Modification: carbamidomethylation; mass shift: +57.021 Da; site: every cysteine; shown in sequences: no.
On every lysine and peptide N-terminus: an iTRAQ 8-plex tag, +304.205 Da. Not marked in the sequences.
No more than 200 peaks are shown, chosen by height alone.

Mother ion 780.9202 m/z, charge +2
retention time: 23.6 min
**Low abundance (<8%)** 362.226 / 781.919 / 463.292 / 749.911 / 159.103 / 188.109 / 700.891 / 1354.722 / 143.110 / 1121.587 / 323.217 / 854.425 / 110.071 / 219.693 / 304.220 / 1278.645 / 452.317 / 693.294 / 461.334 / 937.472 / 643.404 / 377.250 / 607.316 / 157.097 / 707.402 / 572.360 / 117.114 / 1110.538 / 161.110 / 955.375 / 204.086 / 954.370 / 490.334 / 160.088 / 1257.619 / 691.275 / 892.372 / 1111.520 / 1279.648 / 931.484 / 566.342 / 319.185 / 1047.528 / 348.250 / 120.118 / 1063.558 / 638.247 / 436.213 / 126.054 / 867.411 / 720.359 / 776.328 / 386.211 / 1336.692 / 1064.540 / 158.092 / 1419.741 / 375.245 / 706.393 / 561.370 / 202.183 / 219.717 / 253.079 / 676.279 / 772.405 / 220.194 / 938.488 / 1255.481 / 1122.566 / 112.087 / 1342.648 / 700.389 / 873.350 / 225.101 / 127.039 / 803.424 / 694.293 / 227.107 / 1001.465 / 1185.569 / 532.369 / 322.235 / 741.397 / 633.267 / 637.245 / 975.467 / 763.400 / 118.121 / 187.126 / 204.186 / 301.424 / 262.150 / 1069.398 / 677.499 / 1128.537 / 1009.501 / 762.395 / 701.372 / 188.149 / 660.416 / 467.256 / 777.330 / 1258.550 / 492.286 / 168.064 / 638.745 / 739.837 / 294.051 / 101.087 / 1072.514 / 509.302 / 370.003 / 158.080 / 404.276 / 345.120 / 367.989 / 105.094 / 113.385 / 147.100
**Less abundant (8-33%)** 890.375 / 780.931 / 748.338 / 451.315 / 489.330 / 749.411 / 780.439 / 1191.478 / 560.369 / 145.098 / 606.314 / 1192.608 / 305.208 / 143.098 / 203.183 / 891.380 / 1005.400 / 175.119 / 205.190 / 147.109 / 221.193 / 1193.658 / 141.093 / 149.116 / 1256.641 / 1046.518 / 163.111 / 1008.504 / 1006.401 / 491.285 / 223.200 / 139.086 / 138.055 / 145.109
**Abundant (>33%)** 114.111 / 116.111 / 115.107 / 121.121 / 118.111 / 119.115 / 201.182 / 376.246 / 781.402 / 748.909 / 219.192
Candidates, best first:
1) ALAM(ox)CQDK [confident, 99%]
PTMs: oxidation on M4
Chemical formula: C51[13C]14H113N17[15N]2O20S2
Error: -0.2 ppm
Observed mass: 1559.826 Da
Order not shown by the fragments: C5-Q6
Fragment assignments:
114.111: tag reporter
115.107: tag reporter
116.111: tag reporter
117.114: tag reporter
118.111: tag reporter
118.121: tag reporter
119.115: tag reporter
120.118: tag reporter
121.121: tag reporter
305.208: whole tag
348.250: a1
376.246: b1
377.250: b1 isotope
451.315: y1
452.317: y1 isotope
461.334: a2
489.330: b2
490.334: b2 isotope
532.369: a3
560.369: b3
561.370: b3 isotope
566.342: y2
643.404: b4-CH4SO
707.402: b4
772.405: prec-NH3++
854.425: y4
1001.465: y5
1008.504: y6-CH4SO
1009.501: y6-CH4SO isotope
1046.518: b7-CH4SO
1047.528: b7-CH4SO isotope
1072.514: y6
1121.587: y7-CH4SO
1185.569: y7

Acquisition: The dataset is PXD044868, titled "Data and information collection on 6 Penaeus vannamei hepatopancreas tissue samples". Sample organism: Penaeus vannamei. Experimental condition: material: hepatopancreas; treatment: white spot syndrome virus infection; time: 12 h post infection. Digestion protease: trypsin. Analysis was carried out on Q Exactive HF.